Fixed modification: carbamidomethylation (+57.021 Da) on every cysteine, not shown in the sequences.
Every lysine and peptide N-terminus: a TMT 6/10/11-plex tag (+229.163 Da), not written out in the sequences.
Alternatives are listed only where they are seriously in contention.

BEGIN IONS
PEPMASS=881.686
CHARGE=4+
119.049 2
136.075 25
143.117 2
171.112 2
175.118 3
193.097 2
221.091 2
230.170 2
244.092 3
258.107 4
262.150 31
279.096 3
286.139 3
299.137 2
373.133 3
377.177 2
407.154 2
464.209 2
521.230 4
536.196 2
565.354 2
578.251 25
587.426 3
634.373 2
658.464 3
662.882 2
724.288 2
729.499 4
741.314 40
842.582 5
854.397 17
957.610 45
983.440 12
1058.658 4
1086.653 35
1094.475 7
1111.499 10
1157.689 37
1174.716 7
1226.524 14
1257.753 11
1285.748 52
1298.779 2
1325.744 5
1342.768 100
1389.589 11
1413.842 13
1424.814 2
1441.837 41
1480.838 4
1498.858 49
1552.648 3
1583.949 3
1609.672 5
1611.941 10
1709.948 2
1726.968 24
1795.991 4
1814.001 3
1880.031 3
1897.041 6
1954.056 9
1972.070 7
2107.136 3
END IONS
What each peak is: 175.118 = y1 +R | 262.150 = y2 +S | 377.177 = y3 +D | 464.209 = y4 +S | 521.230 = y5 +G | 578.251 = y6 +G | 741.314 = y7 +Y | 854.397 = y8 +I | 983.440 = y9 +E | 1111.499 = y10 +Q | 1226.524 = y11 +D | 1389.589 = y12 +Y | 1552.648 = y13 +Y | 1609.672 = y14 +G | 587.426 = b1 +K | 658.464 = b2 +A | 729.499 = b3 +A | 842.582 = b4 +L | 957.610 = b5 +D | 1086.653 = b6 +E | 1157.689 = b7 +A | 1285.748 = b8 +Q | 1342.768 = b9 +G | 1441.837 = b10 +V | 1498.858 = b11 +G | 1611.941 = b12 +L | 1726.968 = b13 +D | 1814.001 = b14 +S | 1972.070 = b16 +TG | 724.288 = y7-17 | 1094.475 = y10-17 | 634.373 = b8-18^2 | 1325.744 = b9-17 | 662.882 = b9-18^2 | 1424.814 = b10-17 | 1480.838 = b11-18 | 1709.948 = b13-17 | 1795.991 = b14-18 | 1897.041 = b15-18 | 1954.056 = b16-18 | 1058.658 = a6 | 1257.753 = a8 | 1413.842 = a10 | 1583.949 = a12 | 143.117 = int GL-28 | 171.112 = int GL | 193.097 = int GY-28 | 221.091 = int GY | 244.092 = int DQ | 258.107 = int QE | 279.096 = int YD | 286.139 = int GLD | 373.133 = int DQE | 407.154 = int YDQ | 536.196 = int YDQE | 136.075 = imm Y | 230.170 = cleaved tag
Shortlist:
1. KAALDEAQGVGLDSTGYYDQEIYGGSDSR (very high, 99%)
PTMs: only the fixed ones
Elemental formula: C146[13C]8H237N37[15N]2O55
Calculated monoisotopic mass: 3522.7156 Da
Explained intensity: 97%
Backbone bonds with an ion: 28 of 28
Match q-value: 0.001
Taxon: Homo sapiens
Neutral mass: 3522.715 Da

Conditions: The specimen is from Homo sapiens. Conditions of this sample: strain: hiPSC-derived retinal pigment epithelium (from IMR-90 fibroblast iPSCs); material: cells. The protease here was trypsin. MS used: Q Exactive. Peaks come from MaxQuant's processed lists, in which most multiply charged fragments are given as 1+.